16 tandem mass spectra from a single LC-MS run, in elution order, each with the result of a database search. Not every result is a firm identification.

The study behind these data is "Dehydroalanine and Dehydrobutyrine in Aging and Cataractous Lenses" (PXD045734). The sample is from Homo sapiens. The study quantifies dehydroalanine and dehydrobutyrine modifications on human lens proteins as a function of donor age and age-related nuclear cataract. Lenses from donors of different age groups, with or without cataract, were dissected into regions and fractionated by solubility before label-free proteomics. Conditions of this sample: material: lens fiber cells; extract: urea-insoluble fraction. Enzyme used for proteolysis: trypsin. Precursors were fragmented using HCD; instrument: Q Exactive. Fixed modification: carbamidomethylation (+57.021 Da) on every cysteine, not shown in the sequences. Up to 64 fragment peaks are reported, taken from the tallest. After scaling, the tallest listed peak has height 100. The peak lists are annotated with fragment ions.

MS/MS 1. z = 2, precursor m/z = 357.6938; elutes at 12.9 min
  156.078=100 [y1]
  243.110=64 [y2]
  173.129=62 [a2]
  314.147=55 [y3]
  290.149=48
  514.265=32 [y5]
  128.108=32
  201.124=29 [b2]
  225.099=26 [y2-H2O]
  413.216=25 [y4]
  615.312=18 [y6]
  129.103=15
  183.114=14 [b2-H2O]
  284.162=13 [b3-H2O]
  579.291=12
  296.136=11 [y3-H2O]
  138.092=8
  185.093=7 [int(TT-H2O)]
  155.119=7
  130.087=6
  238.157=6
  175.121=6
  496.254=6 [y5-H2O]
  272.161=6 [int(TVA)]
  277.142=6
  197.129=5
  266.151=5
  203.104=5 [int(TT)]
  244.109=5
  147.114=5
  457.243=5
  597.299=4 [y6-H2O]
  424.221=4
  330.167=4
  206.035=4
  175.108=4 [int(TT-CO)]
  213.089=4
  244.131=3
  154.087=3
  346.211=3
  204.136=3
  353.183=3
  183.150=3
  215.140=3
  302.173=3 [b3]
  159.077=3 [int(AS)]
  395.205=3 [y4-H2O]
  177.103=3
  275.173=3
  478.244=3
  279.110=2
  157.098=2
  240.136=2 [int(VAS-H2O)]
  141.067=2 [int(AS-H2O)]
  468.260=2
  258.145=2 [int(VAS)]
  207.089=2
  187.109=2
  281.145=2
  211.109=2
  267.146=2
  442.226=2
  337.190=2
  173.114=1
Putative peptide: VTTVASH
Confidence: near certain, 99%
Elemental formula: C30H51N9O11
Intensity explained: 68%
Precursor neutral mass: 713.373 Da

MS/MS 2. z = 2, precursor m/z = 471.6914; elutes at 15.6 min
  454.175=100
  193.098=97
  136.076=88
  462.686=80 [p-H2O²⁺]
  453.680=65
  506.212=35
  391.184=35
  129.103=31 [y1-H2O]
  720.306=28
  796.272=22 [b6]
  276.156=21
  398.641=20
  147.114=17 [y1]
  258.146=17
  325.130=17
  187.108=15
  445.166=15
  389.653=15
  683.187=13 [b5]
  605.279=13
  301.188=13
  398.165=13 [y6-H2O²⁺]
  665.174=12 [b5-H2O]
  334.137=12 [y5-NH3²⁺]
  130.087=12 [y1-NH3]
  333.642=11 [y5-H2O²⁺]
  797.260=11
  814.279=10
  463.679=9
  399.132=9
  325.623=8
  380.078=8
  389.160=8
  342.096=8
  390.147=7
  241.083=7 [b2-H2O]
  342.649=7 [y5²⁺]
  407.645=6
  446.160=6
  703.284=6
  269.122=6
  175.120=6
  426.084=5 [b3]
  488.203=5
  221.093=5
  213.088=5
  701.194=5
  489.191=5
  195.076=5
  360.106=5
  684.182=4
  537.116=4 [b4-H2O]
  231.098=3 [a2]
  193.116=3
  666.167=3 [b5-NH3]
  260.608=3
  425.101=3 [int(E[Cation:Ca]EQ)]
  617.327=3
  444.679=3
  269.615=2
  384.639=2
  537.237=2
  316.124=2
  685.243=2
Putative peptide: EEEEQLK + a calcium ion in place of two protons (+37.947 Da) (site open)
Confidence: very likely, 90%
Precursor neutral mass: 941.368 Da

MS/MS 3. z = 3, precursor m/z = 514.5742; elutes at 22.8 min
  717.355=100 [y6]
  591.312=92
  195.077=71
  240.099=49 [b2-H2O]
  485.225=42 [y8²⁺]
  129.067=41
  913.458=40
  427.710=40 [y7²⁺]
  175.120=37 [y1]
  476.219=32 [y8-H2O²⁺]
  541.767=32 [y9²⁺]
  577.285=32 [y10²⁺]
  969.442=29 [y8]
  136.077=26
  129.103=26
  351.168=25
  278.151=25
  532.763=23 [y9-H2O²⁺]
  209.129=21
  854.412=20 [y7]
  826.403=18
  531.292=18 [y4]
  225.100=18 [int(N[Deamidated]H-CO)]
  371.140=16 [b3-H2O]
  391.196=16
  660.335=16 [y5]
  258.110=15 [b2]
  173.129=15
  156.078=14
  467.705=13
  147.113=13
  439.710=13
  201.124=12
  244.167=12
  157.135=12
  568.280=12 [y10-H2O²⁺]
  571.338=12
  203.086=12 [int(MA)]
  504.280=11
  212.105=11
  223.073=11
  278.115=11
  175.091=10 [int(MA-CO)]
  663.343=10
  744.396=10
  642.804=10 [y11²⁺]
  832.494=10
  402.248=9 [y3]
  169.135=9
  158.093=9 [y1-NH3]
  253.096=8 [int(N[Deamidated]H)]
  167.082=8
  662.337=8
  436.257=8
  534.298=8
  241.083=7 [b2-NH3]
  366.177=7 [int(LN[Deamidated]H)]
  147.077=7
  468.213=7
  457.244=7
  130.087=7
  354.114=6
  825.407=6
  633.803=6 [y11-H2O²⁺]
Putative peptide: EQMALN[Deamidated]HGEEQVR
Confidence: near certain, 99%
Elemental formula: C62H100N20O24S
Intensity explained: 48%
Precursor neutral mass: 1540.701 Da

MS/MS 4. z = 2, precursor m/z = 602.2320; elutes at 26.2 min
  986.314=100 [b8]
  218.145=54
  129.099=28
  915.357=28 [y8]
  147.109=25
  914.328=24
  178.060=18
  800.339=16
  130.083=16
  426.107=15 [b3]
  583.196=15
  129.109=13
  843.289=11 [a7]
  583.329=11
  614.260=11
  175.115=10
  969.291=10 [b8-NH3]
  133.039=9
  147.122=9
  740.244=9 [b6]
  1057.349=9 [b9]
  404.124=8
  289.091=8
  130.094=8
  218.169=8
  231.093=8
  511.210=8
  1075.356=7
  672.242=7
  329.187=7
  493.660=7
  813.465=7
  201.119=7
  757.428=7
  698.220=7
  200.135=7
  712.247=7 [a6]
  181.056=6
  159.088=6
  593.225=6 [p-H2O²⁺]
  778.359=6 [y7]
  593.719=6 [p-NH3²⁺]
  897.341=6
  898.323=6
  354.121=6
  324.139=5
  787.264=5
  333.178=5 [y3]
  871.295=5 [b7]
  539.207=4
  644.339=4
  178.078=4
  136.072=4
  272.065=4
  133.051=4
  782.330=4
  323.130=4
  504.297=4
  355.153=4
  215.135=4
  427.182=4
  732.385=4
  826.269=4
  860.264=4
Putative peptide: CQDWGAMDAK with a sodium ion in place of a proton (+21.982 Da); the site is not settled
Confidence: very likely, 90%
Precursor neutral mass: 1202.449 Da

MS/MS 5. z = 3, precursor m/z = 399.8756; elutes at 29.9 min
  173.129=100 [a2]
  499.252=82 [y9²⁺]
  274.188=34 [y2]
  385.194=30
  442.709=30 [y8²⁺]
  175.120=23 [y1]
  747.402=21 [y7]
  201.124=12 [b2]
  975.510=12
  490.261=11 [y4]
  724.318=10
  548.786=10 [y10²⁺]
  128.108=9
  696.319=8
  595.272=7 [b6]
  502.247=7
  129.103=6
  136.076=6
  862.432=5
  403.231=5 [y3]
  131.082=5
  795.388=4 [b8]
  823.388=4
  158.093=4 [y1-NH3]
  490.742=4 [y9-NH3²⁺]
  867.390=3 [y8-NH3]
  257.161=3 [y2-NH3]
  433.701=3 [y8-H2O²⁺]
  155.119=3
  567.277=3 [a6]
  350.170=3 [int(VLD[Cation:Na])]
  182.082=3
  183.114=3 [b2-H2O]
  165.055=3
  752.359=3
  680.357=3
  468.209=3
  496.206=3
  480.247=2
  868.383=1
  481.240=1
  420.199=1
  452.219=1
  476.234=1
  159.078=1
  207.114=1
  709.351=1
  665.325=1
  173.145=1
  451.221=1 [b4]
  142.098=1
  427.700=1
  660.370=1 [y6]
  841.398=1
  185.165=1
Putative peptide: TVLDSGISEVR and a sodium ion in place of a proton (+21.982 Da), position not fixed by the fragments
Confidence: very likely, 90%
Precursor neutral mass: 1196.605 Da

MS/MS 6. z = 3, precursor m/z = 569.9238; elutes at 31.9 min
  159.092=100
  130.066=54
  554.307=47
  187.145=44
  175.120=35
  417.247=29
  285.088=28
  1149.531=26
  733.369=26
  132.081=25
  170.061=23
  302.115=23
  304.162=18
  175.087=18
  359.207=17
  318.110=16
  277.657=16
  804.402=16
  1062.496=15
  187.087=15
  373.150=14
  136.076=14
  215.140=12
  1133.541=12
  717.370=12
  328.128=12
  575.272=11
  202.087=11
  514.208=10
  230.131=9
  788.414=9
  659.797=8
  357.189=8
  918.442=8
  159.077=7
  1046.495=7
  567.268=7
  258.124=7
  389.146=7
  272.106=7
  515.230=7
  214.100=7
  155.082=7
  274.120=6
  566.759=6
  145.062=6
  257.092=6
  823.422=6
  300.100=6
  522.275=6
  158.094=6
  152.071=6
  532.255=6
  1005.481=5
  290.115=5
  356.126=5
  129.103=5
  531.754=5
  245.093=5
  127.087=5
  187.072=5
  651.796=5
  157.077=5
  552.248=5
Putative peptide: none found
Precursor neutral mass: 1706.750 Da

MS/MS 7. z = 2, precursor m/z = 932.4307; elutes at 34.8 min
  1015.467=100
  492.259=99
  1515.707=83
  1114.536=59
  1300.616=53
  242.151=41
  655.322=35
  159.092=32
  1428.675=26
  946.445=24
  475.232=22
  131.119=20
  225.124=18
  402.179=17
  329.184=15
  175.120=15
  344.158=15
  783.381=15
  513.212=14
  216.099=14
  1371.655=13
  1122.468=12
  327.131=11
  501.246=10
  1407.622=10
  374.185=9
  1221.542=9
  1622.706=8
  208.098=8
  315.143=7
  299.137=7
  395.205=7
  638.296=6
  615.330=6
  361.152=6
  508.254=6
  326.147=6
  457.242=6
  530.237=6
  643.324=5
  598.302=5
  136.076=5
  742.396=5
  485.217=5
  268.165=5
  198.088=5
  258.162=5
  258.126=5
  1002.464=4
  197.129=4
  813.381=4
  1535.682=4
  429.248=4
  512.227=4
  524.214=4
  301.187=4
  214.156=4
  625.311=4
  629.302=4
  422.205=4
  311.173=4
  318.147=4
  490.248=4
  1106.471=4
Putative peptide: none found
Precursor neutral mass: 1862.847 Da

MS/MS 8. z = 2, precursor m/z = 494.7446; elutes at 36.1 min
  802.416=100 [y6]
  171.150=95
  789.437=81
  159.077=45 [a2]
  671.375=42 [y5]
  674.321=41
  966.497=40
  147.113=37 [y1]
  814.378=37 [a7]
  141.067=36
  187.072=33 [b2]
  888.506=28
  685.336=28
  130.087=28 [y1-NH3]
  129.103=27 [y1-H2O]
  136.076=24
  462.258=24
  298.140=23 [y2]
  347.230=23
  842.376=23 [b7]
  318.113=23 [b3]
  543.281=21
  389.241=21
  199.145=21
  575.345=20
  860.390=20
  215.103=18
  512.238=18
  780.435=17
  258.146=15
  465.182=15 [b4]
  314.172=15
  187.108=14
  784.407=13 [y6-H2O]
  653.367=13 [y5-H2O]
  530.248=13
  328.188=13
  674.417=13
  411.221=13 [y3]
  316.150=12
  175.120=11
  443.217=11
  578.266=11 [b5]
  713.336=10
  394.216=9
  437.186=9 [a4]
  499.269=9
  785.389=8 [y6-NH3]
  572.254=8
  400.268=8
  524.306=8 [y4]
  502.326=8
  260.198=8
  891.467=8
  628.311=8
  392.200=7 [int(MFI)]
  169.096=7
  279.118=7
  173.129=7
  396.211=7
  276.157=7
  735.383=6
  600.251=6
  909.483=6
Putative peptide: GEMFILEK with a sodium ion in place of a proton (+21.982 Da); the site is not settled
Confidence: very likely, 90%
Precursor neutral mass: 987.475 Da

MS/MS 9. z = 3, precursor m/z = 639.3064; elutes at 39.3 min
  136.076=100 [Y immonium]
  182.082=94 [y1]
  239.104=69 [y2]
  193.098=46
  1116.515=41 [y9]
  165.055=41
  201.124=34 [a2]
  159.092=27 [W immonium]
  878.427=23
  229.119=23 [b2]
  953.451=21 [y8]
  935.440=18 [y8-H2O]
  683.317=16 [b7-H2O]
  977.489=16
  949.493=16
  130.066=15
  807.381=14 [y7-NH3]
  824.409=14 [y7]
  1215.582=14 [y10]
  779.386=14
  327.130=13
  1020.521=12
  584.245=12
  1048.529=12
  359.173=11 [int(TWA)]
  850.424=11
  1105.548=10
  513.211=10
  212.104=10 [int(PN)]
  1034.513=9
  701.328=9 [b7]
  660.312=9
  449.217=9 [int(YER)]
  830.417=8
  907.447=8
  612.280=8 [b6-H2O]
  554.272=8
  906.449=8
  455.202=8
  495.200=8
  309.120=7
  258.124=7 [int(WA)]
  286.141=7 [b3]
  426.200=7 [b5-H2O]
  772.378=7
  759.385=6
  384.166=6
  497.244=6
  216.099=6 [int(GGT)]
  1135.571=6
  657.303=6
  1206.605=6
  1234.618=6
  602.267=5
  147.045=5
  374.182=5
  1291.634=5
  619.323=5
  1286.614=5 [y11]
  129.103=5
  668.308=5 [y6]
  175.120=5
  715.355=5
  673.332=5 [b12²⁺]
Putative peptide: VEGGTWAVYERPNFAGY
Confidence: near certain, 99%
Elemental formula: C89H122N22O26
Intensity explained: 58%
Precursor neutral mass: 1914.897 Da

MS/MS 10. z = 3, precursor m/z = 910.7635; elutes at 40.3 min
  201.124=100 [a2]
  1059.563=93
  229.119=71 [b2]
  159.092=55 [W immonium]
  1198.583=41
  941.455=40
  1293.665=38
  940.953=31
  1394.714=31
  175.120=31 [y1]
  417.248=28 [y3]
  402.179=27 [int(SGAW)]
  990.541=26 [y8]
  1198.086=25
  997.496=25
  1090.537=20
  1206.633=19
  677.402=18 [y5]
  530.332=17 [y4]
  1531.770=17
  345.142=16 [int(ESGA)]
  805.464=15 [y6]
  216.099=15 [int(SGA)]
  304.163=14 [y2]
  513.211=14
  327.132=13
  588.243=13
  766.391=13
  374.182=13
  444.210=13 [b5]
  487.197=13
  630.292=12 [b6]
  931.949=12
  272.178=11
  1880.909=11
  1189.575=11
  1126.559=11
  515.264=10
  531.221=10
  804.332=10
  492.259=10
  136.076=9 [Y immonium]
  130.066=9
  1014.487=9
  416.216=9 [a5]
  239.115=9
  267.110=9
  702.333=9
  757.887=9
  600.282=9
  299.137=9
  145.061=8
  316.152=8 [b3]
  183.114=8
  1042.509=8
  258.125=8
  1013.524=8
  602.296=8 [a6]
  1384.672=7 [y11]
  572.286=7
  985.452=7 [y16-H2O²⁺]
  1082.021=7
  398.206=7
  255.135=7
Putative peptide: VESGAWIGYEH[Oxidation]TSFCGQQFILER
Confidence: likely, 65%
Precursor neutral mass: 2729.269 Da

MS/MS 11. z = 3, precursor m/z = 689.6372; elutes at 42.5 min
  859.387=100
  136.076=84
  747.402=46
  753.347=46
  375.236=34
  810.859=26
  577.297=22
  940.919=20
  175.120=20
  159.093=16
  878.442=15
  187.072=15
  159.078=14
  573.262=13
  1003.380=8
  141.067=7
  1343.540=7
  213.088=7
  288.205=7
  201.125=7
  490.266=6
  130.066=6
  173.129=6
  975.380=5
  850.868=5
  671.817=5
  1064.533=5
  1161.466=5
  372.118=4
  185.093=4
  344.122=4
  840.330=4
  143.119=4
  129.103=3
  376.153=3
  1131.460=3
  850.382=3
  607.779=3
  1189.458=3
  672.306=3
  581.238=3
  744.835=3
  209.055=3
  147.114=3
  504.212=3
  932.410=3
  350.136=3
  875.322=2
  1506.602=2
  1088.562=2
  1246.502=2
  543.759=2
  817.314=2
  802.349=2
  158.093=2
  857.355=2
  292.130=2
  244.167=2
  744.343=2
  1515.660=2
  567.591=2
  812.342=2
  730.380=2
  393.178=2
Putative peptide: no reliable match
Precursor neutral mass: 2065.890 Da

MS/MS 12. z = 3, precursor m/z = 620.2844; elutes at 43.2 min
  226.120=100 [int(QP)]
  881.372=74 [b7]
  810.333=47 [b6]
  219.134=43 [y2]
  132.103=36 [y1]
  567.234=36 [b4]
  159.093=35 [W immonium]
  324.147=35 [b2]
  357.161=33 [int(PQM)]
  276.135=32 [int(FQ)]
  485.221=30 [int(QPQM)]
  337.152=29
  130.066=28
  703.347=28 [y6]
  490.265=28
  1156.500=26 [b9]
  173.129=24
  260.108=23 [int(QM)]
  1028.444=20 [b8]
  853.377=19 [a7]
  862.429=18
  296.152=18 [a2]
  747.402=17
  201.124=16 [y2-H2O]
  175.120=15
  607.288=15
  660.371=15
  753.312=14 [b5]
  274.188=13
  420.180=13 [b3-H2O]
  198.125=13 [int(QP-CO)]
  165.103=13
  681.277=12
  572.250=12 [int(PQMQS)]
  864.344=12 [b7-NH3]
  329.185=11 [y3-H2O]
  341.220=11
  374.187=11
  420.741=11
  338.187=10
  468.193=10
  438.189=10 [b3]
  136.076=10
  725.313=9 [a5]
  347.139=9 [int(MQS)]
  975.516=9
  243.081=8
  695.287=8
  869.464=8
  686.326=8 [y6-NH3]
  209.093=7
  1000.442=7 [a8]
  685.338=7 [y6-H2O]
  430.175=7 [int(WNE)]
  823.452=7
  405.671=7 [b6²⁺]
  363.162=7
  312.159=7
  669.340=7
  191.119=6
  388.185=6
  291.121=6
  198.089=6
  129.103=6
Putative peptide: HWNEWGAFQPQMQSL
Confidence: near certain, 99%
Elemental formula: C85H115N23O23S
Intensity explained: 67%
Precursor neutral mass: 1857.831 Da

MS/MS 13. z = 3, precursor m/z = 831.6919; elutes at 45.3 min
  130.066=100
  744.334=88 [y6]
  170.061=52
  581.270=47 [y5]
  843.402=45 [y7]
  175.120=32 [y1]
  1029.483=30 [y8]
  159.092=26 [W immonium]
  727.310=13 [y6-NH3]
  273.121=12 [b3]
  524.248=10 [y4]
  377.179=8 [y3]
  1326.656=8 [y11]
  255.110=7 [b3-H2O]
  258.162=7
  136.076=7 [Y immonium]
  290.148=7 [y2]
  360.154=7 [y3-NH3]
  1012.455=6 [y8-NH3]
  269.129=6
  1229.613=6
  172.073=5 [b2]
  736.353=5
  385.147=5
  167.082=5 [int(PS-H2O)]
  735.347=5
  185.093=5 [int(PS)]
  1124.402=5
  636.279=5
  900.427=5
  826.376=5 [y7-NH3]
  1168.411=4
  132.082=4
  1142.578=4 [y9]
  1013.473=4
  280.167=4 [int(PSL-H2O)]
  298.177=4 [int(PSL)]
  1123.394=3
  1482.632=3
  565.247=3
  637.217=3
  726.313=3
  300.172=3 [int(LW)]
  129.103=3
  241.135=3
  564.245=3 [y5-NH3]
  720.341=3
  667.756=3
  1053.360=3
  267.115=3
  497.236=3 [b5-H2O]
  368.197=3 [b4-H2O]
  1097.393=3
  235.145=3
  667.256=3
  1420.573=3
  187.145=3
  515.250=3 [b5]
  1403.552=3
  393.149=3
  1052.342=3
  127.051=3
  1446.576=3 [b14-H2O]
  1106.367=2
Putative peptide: GNTIEIQGDDAPSLWVYGFSDR with an iron(III) ion in place of three protons (+52.911 Da); the site is not settled
Confidence: very likely, 90%
Precursor neutral mass: 2492.054 Da

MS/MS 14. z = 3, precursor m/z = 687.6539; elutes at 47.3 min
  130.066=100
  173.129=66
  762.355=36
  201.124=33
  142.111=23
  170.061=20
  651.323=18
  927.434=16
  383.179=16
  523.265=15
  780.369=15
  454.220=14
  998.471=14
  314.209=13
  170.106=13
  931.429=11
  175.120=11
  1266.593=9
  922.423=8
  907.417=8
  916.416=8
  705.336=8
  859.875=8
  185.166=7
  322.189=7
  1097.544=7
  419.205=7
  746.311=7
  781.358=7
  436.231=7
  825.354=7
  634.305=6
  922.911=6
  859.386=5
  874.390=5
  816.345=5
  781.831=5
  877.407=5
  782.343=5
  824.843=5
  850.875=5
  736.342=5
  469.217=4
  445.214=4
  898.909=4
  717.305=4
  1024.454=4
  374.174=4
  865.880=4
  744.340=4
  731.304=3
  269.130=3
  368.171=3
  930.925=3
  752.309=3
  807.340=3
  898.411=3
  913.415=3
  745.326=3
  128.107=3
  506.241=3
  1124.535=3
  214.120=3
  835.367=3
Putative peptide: not identified
Precursor neutral mass: 2059.940 Da

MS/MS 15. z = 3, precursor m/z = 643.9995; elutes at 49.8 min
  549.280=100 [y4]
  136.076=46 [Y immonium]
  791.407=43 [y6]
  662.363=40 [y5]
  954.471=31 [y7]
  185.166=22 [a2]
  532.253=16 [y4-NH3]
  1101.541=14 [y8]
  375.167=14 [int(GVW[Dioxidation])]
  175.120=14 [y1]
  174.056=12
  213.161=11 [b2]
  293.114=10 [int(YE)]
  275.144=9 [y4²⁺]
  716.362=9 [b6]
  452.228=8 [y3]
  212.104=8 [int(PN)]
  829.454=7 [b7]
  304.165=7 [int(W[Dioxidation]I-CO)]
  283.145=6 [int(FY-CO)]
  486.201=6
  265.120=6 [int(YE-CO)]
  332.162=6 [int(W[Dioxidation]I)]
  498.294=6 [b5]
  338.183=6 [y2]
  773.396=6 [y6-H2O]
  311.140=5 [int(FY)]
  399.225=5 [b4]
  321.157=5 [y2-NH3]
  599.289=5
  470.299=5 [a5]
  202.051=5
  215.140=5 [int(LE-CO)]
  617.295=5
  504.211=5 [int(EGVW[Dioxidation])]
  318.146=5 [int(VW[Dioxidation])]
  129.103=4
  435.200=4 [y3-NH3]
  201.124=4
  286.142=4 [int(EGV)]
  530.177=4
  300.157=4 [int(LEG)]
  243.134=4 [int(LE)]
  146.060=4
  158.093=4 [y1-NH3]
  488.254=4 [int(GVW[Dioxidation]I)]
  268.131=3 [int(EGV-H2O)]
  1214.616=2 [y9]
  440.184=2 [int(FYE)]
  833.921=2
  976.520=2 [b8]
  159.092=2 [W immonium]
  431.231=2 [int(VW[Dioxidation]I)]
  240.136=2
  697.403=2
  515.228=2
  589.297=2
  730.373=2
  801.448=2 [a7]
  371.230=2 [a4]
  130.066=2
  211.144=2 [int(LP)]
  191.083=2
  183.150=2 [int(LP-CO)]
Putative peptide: VLEGVW[Dioxidation]IFYELPNYR
Confidence: very likely, 90%
Elemental formula: C93H132N20O25
Intensity explained: 89%
Precursor neutral mass: 1928.977 Da

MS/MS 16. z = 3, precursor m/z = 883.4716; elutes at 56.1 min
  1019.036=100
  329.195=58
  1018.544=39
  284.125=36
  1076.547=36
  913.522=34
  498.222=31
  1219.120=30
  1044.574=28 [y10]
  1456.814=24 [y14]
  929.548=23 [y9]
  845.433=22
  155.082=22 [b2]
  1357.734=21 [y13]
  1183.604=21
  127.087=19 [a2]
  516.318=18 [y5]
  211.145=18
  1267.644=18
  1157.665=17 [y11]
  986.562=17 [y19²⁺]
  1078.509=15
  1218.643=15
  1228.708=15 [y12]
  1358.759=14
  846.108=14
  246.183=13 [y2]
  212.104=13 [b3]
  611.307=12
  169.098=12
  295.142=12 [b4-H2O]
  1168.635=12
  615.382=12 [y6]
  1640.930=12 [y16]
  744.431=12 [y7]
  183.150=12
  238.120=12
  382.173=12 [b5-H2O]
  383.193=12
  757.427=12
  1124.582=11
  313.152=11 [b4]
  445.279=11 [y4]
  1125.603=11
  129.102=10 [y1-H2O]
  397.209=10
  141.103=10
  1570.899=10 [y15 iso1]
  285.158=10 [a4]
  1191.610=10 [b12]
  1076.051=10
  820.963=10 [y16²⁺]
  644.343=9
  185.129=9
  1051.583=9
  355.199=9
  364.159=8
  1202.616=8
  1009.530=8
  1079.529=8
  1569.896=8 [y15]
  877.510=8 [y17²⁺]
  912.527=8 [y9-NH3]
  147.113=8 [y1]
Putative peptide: GPGTSFEFALAIVEALN[Deamidated]GKEVAAQVK via the M+1 peak
Confidence: very likely, 90%
Elemental formula: C120H191N29O38
Intensity explained: 36%
Precursor neutral mass: 2647.393 Da (M+1 peak)